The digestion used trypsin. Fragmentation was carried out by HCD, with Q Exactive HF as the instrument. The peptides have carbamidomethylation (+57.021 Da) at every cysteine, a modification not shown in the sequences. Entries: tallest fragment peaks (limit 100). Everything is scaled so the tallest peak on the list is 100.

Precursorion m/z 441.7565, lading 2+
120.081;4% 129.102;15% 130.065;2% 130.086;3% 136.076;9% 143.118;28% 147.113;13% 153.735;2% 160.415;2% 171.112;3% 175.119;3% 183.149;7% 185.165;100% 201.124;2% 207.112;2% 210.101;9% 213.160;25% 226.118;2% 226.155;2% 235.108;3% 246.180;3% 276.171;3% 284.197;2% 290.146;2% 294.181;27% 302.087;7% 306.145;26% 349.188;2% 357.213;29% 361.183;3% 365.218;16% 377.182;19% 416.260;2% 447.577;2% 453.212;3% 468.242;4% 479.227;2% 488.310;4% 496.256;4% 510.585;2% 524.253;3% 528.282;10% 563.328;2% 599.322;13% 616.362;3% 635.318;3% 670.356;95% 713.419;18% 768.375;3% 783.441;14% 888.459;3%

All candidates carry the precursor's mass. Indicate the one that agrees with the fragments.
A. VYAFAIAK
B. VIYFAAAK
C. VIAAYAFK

Option C. How many b and y ions match? 2 for A, 4 for B and 9 for C.

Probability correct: 0.99
Peak identities:
| m/z | ion |
|---|---|
| 147.113 | y1 |
| 294.181 | y2 |
| 365.218 | y3 |
| 528.282 | y4 |
| 599.322 | y5 |
| 670.356 | y6 |
| 783.441 | y7 |
| 213.160 | b2 |
| 284.197 | b3 |
| 129.102 | y1-H2O |
| 130.086 | y1-NH3 |
| 276.171 | y2-H2O |
| 185.165 | a2 |
| 207.112 | int. AY-CO |
| 235.108 | int. AY |
| 306.145 | int. AAY |
| 377.182 | int. AAYA |
| 453.212 | int. AYAF |
| 120.081 | F immonium |
| 136.076 | Y immonium |